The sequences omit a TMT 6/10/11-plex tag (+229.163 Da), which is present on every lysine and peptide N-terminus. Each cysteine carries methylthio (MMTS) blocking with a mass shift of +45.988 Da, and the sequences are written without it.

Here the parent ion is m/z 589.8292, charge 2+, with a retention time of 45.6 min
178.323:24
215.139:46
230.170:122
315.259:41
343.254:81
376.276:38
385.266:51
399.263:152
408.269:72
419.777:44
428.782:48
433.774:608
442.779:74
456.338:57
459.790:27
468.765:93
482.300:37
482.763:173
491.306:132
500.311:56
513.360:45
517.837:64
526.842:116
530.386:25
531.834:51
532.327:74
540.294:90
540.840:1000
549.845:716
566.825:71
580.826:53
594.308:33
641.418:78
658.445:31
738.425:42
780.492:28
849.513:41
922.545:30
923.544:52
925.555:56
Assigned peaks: y2 +PV (215.139) | b1 +L (343.254) | b2 +L (456.338) | b3 +G (513.360) | b4 +Q (641.418) | b5 2+ +R (399.263) | b6 2+ +S(+79.97) (482.763) | y7-H3PO4 (738.425) | b5-NH3 (780.492) | b6-H3PO4 2+ (433.774) | b7-H3PO4 2+ (482.300) | a1 (315.259) | parent-H3PO4 2+ (540.840) | parent-H2O 2+ (580.826) | cleaved tag (230.170)
Top hit: LLGQRS(+79.97)PV
Posterior probability: 0.99
Could also be: n/a
Formula: C46[13C]4H89N13[15N]O16P
Mass error: +1.3 ppm
Bond coverage: 6 of 7
From protein: Synaptopodin (Synpo, Q8CC35)
Position in protein: 530-537
Species: Mus musculus
Cleavage: one end was not made by the enzyme

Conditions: organism=Mus musculus. Conditions of this sample: strain: C57BL/6J; material: quadriceps muscle; extract: TiO2 phosphopeptide enrichment (acetyl-lysine flow-through); sex: male; mixed groups: young, aged, aged + Corylin, pooled reference. Proteolysis was carried out with trypsin. Data were collected on Orbitrap Fusion Lumos.